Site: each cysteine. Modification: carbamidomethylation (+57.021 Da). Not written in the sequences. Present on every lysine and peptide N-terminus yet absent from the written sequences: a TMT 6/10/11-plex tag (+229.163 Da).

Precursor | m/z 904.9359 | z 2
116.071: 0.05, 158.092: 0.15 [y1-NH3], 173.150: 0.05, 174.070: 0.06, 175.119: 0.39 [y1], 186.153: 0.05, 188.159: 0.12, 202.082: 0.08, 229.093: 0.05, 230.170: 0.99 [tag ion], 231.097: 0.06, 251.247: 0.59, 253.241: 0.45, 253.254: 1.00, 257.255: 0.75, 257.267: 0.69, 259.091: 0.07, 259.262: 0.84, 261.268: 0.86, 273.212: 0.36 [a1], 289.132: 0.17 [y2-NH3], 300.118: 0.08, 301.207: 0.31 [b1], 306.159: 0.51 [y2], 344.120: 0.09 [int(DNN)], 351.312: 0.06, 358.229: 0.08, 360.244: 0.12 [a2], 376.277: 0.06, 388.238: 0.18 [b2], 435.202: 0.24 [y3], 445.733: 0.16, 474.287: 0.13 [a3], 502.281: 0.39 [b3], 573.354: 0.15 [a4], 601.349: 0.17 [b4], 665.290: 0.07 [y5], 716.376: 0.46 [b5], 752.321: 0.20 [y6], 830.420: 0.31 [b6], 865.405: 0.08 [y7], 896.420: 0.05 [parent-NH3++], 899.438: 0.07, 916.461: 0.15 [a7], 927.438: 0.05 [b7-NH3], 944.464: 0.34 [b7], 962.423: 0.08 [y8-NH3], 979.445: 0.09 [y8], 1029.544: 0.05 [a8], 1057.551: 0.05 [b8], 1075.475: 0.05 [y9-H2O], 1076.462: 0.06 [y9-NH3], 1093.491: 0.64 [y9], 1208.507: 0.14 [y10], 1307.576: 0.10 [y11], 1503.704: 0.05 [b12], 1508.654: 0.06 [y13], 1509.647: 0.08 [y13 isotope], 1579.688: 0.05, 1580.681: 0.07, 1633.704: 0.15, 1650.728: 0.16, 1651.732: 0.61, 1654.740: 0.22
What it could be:
* ASNVDNNISTEEMR | 99%
PTMs: only the fixed ones | Formula: C69[13C]4H122N21[15N]O29S | Calculated monoisotopic mass: 1807.8573 Da | Matched intensity: 50% | Cleavages seen: 12 of 13 | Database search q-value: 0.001 | Order not shown by the fragments: T10-E11

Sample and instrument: Source organism: Mytilus galloprovincialis. Recorded for this sample: material: oocytes; multiplexed conditions: seawater control, DMSO 1.5 M, ethylene glycol 1.5 M, each cryoprotectant with flash freezing or monitored slow freezing; fraction: 1. The protease here was trypsin. Analysis was carried out on LTQ Orbitrap Elite.